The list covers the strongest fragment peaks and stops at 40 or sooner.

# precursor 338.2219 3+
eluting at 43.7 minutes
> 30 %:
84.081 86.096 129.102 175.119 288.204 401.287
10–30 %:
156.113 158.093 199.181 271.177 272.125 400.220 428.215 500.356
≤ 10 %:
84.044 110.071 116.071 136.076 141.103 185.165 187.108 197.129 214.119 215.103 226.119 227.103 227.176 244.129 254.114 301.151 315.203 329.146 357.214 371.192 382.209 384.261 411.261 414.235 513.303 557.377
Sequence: LKDVGVLLR
Confidence in the match: confident, 98%
PTMs: none
Molecular formula: C46H85N13O12
Theoretical neutral mass: 1011.6441 Da
Error: -0.2 ppm
Intensity explained: 77%
Backbone bonds with an ion: 6 of 8
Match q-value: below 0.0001
Protein's organism: Toxoplasma gondii
Observed mass: 1011.644 Da
Fragment ions: Imm-L/I 86.096; y1 175.119; y3 401.287; y2 288.204; Imm-K-NH3 84.081; y2-NH3 271.177; int(LL-CO) 199.181; int(DVG) 272.125; y1-NH3 158.093; int(KDVG) 400.220; y4 500.356; int(DV-CO) 187.108; y5 557.377; b5 513.303; b3 357.214; int(LL) 227.176; int(DV) 215.103; int(KD) 244.129; int(DVGV) 371.192; y3-NH3 384.261; b8-NH3²⁺ 411.261

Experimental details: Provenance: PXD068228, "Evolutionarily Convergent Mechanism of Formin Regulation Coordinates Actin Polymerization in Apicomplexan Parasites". Sample source (organism): Toxoplasma gondii ME49. The sample: strain: ME49; extract: in-gel tryptic digest. Proteins were proteolysed with trypsin. Spectra were acquired on Orbitrap Eclipse.